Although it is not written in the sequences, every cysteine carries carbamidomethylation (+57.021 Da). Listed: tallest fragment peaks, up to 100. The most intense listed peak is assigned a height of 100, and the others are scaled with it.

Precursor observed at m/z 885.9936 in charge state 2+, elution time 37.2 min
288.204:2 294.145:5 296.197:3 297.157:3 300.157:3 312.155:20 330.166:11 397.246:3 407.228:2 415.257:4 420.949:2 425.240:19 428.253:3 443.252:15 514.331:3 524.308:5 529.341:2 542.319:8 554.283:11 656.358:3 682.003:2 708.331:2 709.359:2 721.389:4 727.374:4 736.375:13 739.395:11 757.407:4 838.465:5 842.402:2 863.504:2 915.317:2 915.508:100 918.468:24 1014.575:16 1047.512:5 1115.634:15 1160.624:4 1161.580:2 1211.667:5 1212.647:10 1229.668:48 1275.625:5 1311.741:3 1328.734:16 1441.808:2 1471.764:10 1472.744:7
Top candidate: EVTLVNTVPSAMGALLR (high)
Molecular formula: C77H135N21O24S | Mass error: +1.0 ppm | Intensity explained: 72% | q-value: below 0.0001 | From protein: Non-ribosomal peptide synthase MxaA (MXAN_4525, Q1D3T0) | Location: 765-781 | Taxon: Myxococcus xanthus | Order not fixed by the main ion series: E1-T3, P9-M12, G13-L15, L16-R17
Marked peaks:
288.204 → y(2)
312.155 → b(3)-H2O
330.166 → b(3)
415.257 → a(4)
425.240 → b(4)-H2O
428.253 → int. TLVN
443.252 → b(4)
524.308 → b(5)-H2O
529.341 → y(5)
542.319 → b(5)
656.358 → b(6)
739.395 → b(7)-H2O
757.407 → b(7)
838.465 → b(8)-H2O
915.508 → y(9)
1014.575 → y(10)
1115.634 → y(11)
1211.667 → y(12)-H2O
1212.647 → y(12)-NH3
1229.668 → y(12)
1328.734 → y(13)
1441.808 → y(14)

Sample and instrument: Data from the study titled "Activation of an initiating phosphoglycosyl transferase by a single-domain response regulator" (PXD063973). The sample derives from Myxococcus xanthus DK 1622. The sample: strain: DK1622 background; material: cells. Protease for the digest: trypsin. Spectra were recorded on Orbitrap Exploris 480 using HCD fragmentation.